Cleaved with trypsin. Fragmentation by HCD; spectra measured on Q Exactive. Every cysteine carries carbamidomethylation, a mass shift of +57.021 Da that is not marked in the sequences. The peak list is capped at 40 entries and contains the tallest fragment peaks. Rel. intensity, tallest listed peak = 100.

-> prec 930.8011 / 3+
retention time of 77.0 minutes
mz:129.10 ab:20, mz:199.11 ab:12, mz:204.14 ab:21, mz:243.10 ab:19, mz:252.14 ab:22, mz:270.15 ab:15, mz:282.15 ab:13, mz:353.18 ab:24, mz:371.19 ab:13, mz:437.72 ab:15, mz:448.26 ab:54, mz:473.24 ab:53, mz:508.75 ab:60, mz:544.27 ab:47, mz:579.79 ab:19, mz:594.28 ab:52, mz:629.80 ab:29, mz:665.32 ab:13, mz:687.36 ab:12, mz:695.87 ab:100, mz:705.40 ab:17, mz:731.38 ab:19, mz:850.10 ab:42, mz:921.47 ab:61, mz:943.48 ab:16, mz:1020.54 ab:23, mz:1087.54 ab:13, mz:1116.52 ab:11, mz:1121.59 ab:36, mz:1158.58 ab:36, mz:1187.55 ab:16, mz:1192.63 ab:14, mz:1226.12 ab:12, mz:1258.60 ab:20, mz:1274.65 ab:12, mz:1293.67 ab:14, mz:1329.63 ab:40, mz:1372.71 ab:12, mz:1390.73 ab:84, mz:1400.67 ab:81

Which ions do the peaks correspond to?
204.14 = y2 +GK; 448.26 = y4 +PF; 705.40 = y6 +KE; 921.47 = y8 +SE; 1020.54 = y9 +V; 1121.59 = y10 +T; 1192.63 = y11 +A; 1293.67 = y12 +T; 1390.73 = y13 +P; 695.87 = y13²⁺; 731.38 = y14²⁺ +A; 1226.12 = y24²⁺; 1274.65 = y25²⁺ +P; 850.10 = y25³⁺; 243.10 = b2 +(ac)-AE; 1116.52 = b10; 1187.55 = b11 +A; 594.28 = b11²⁺; 1258.60 = b12 +A; 629.80 = b12²⁺; 1329.63 = b13 +A; 665.32 = b13²⁺; 1400.67 = b14 +A; 129.10 = y1-H2O; 1372.71 = y13-H2O; 199.11 = int(PT); 252.14 = int(APT-H2O); 270.15 = int(APT); 282.15 = int(PPS); 371.19 = int(PTAT)

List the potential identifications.
* (ac)-AEPPSPVHCVAAAAPTATVSEKEPFGK: secure